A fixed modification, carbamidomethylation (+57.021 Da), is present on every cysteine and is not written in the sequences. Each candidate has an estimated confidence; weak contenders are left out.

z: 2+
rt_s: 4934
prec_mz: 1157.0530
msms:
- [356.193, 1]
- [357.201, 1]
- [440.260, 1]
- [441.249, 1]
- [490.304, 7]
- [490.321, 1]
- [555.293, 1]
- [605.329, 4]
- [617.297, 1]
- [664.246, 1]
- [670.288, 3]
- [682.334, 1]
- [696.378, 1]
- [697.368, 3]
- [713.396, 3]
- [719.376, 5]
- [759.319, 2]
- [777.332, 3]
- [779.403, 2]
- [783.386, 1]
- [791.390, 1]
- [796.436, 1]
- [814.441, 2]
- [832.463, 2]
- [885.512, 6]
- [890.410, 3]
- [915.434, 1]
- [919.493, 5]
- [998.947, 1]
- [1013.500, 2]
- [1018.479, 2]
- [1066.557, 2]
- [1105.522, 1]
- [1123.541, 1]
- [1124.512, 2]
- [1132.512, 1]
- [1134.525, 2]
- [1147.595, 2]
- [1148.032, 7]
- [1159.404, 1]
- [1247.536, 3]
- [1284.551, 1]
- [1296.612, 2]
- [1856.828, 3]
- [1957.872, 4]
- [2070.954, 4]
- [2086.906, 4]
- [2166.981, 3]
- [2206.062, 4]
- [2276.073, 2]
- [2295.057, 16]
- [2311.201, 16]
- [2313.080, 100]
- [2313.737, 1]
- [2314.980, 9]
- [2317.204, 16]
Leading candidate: LLTECCLQNDFSINDPFVK
ID confidence: secure, 99%
Mods: only the fixed ones
Elemental formula: C101H157N25O33S2
Mass error: +4.2 ppm
Explained intensity: 57%
Cleavages seen: 14 of 18
Peak assignments: 2313.080 -> precursor, 490.304 -> y4, 1148.032 -> precursor-H2O^2, 719.376 -> y6, 919.493 -> y8, 605.329 -> y5, 2086.906 -> y17, 1856.828 -> y15, 890.410 -> b7, 777.332 -> b6, 1247.536 -> b10, 2166.981 -> b18, 832.463 -> y7, 1066.557 -> y9, 759.319 -> b6-H2O, 814.441 -> y7-H2O, 1018.479 -> b8, 1132.512 -> b9, 356.193 -> internal LQN, 617.297 -> b5

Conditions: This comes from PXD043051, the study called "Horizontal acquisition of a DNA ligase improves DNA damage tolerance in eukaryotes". The sample originates from Adineta vaga. Sample conditions: material: whole animal soluble protein extract. Digest: trypsin. Instrument for these spectra: timsTOF Pro.